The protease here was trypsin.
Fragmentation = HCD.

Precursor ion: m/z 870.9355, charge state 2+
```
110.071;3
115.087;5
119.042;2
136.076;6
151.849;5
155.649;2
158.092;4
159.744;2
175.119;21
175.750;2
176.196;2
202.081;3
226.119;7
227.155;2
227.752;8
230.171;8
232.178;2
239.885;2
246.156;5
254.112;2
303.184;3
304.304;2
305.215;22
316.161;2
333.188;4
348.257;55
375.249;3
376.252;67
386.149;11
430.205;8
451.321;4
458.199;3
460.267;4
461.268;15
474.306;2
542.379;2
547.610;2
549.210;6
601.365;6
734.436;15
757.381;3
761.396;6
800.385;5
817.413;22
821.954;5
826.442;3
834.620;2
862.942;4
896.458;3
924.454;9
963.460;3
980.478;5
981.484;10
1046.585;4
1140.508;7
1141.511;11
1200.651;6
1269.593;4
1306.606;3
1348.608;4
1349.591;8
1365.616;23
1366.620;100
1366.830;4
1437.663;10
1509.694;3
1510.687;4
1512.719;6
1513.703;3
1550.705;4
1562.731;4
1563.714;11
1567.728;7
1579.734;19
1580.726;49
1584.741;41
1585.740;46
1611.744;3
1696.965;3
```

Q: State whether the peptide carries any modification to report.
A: Yes, the peptide bears a TMTpro tag on the N-terminus and carbamidomethylation on C4.

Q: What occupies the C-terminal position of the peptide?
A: Arginine (R)

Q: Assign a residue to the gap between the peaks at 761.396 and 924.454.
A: With a residue mass of 163.063, tyrosine (Y) matches the gap of 163.058.

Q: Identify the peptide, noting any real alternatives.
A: [TMTpro]-APQC[Carbamidomethyl]YPSSVNSAR
How sure: almost certain, 99%

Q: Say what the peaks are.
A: {"y1": 175.119, "y2": 246.156, "y3": 333.188, "y8": 817.413, "y9": 980.478, "y10": 1140.508, "y12": 1365.616, "b1": 376.252, "b3": 601.365, "b4": 761.396, "b5": 924.454, "y1-NH3": 158.092, "y3-NH3": 316.161, "y4-NH3": 430.205, "y8-NH3": 800.385, "y9-NH3": 963.460, "a1": 348.257, "a5": 896.458, "int PQC[Carbamidomethyl]": 386.149, "int PQC[Carbamidomethyl]Y": 549.210, "Y immonium": 136.076, "intact tag": 305.215}

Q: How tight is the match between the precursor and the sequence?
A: The theoretical m/z is 870.9366, which gives an error of -1.2 ppm.